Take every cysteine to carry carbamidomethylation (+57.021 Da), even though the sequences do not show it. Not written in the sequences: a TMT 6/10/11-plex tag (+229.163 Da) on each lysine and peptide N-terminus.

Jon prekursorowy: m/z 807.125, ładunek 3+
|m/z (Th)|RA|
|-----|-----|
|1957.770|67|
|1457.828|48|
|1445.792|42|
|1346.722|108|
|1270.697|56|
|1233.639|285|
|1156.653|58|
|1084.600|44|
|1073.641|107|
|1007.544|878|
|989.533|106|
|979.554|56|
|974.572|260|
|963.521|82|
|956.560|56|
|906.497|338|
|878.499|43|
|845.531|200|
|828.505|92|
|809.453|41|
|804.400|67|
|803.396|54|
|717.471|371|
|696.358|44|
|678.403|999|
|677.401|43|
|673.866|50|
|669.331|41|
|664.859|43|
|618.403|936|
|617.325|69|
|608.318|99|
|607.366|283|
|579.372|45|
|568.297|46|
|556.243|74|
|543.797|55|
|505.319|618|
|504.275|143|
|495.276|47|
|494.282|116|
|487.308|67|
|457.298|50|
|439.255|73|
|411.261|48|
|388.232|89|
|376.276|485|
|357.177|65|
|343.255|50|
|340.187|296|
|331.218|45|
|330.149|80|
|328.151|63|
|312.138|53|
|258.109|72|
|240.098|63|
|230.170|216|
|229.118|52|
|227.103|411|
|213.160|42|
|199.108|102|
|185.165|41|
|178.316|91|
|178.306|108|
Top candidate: TYIAPMTPELVEQVIEK
Confidence in the match: confident
Formula: C105[13C]8H185N21[15N]2O32S | Matched intensity: 85% | Bonds covered: 14 of 16
Ions assigned: 678.40 is b4, 618.40 is y3, 1007.54 is b7, 505.32 is y2, 376.28 is y1, 227.10 is int PE, 717.47 is y4, 906.50 is b6, 340.19 is int PEL, 1233.64 is b9, 607.37 is b3, 974.57 is y6, 230.17 is intact tag, 845.53 is y5, 494.28 is b2, 1346.72 is b10, 1073.64 is y7, 989.53 is b7-H2O, 199.11 is int TP, 828.51 is y5-NH3, 330.15 is int PMT, 556.24 is int PMTPE, 439.26 is int PELV, 258.11 is int EQ, 487.31 is y2-H2O, 357.18 is int VEQ, 328.15 is int TPE, 240.10 is int EQ-H2O, 956.56 is y6-H2O, 979.55 is a7, 312.14 is int PMT-H2O, 229.12 is int VE, 568.30 is int PELVE, 331.22 is b1, 579.37 is a3, 696.36 is int PELVEQ, 878.50 is a6, 1445.79 is b11, 213.16 is int LV, 669.33 is int PMTPEL, 185.17 is int LV-CO

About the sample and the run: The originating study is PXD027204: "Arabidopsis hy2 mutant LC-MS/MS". Derived from Arabidopsis thaliana. Cleavage enzyme: trypsin. These are HCD spectra acquired on Orbitrap Fusion Lumos.